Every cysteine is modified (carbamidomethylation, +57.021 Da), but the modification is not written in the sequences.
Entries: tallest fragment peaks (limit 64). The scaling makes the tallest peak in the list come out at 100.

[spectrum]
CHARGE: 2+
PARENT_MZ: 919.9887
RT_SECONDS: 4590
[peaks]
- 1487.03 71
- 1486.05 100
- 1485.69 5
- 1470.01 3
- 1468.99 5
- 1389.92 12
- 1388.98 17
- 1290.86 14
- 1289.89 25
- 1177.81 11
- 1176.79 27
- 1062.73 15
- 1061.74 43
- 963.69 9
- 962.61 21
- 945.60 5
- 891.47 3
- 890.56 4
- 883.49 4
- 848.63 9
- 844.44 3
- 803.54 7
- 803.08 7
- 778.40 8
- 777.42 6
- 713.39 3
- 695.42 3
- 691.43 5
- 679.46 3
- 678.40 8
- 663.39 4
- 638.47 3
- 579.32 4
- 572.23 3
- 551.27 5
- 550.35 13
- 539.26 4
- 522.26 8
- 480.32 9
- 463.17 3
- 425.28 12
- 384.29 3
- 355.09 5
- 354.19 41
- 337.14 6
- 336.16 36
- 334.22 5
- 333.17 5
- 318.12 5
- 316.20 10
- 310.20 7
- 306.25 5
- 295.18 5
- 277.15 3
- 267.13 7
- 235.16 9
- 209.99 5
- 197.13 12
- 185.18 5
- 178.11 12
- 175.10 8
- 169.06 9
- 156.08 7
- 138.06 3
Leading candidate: SEHPVIDVNGIVVFGTR (0.99)
Calculated mass: 1837.9686 Da | Explained intensity: 76% | Bond coverage: 12 of 16 | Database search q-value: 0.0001
Peaks accounted for: 175.10 -> y1 | 333.17 -> y3 | 480.32 -> y4 | 579.32 -> y5 | 678.40 -> y6 | 848.63 -> y8 | 962.61 -> y9 | 1061.74 -> y10 | 1176.79 -> y11 | 1289.89 -> y12 | 1388.98 -> y13 | 1486.05 -> y14 | 354.19 -> b3 | 550.35 -> b5 | 663.39 -> b6 | 778.40 -> b7 | 316.20 -> y3-NH3 | 945.60 -> y9-NH3 | 1468.99 -> y14-NH3 | 803.08 -> y15-H2O++ | 336.16 -> b3-H2O | 522.26 -> a5 or y10-H2O++ | 355.09 -> b3 isotope | 551.27 -> b5 isotope | 679.46 -> y6 isotope | 963.69 -> y9 isotope | 1062.73 -> y10 isotope | 1177.81 -> y11 isotope | 1290.86 -> y12 isotope | 1389.92 -> y13 isotope | 1470.01 -> y14-NH3 isotope | 1487.03 -> y14 isotope

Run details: The protease used was trypsin. Fragmentation type: HCD. The fragment scans are low resolution (about ±0.5 m/z).